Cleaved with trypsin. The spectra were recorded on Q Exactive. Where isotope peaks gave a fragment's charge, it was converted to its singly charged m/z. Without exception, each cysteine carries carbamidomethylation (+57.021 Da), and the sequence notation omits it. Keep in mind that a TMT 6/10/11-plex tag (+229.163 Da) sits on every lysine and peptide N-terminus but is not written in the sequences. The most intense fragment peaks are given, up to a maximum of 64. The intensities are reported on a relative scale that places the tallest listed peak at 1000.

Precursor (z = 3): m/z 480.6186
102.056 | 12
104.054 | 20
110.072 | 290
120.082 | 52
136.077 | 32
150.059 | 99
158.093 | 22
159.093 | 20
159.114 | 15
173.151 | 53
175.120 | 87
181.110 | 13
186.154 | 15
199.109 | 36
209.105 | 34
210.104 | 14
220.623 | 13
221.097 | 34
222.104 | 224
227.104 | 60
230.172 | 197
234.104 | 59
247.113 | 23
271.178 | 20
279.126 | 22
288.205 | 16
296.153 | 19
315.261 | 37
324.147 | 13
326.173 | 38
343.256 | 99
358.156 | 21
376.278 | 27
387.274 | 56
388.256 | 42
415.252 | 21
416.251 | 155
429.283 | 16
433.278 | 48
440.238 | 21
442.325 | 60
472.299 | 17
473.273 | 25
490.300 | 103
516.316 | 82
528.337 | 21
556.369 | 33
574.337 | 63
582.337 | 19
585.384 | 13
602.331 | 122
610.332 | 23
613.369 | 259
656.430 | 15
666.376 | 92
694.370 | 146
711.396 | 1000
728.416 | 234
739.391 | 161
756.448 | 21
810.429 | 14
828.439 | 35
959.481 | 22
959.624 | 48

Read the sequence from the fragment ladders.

A neutral mass of 1438.834 Da follows from the precursor at m/z 480.6186 with charge 3+.

y-ion ladder, read starting at the C-terminus, from H2O plus a proton (19.018):
y1 175.120: +156.102 = R
y2 288.205: +113.085 = L/I
y3 387.274: +99.069 = V
y4 516.316: +129.042 = E
y5 613.369: +97.053 = P
Difference between MH+ and the last y ion: 826.47 = a stretch that the mass alone does not identify

b ladder, read from the N-terminal end, beginning with a proton (1.007):
b1 343.256: +342.249 = L/I with the terminal +229.16
b2 442.325: +99.069 = V
b3 556.369: +114.044 = N
b5 728.416: +172.047 = a gap consistent with D + G

Across the two ladders, b 728.416 to the complement of y 613.369: 99.06 = V

Reading, N- to C-terminus: LVN[172.047 Da]VPEVLR (unresolved stretches are given as masses). L is written for L/I.

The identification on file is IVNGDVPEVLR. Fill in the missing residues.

172.047 Da is GD, whose residues add up to 172.048.
Whole peptide: calculated 1438.835 Da, measured 1438.834.

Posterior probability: 99%
Matched peaks: 102.056 (imm E), 158.093 (y1-NH3), 175.120 (y1), 199.109 (internal-PE-CO), 227.104 (internal-PE), 230.172 (cleaved tag), 271.178 (y2-NH3), 288.205 (y2), 315.261 (a1), 326.173 (internal-VPE), 343.256 (b1), 387.274 (y3), 442.325 (b2), 516.316 (y4), 556.369 (b3), 613.369 (y5), 711.396 (b5-NH3), 728.416 (b5)